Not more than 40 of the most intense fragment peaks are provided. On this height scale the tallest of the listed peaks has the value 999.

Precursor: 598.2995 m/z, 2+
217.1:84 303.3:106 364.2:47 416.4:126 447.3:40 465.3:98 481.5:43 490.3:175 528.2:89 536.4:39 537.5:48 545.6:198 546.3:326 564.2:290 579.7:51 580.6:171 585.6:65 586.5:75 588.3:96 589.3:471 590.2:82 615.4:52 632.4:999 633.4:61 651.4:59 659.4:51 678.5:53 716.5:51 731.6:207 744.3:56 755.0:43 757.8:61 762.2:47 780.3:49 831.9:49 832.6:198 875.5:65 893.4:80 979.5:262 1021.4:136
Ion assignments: y2 +QR (303.3); y3 +L (416.4); y4 +E (545.6); y5 +S (632.4); y6 +V (731.6); y7 +T (832.6); y8 +F (979.5); y8^2 (490.3); b2 +SE (217.1); b3 +F (364.2); b4 +T (465.3); b5 +V (564.2); b6 +S (651.4); b7 +E (780.3); b8 +L (893.4); b9 +Q (1021.4); y5-NH3 (615.4); b4-H2O (447.3); b5-H2O (546.3); b8-H2O (875.5); a5 (536.4); prec-H2O^2 (589.3)
Proposed peptides:
1. SEFTVSELQR - confident, 99%
Mods: none | Molecular formula: C51H82N14O19 | Calculated mass: 1194.5881 Da | Bond coverage: 8 of 9 | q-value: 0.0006 | Neutral mass: 1194.584 Da | Stretches of unproven order: S1-E2

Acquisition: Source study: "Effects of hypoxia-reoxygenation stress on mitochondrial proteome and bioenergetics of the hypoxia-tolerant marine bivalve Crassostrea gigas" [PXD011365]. The sample is from Magallana gigas. Sample details: material: gill mitochondria. The protease here was trypsin. Fragmentation method: CID. The fragment scans are low resolution (about ±0.5 m/z).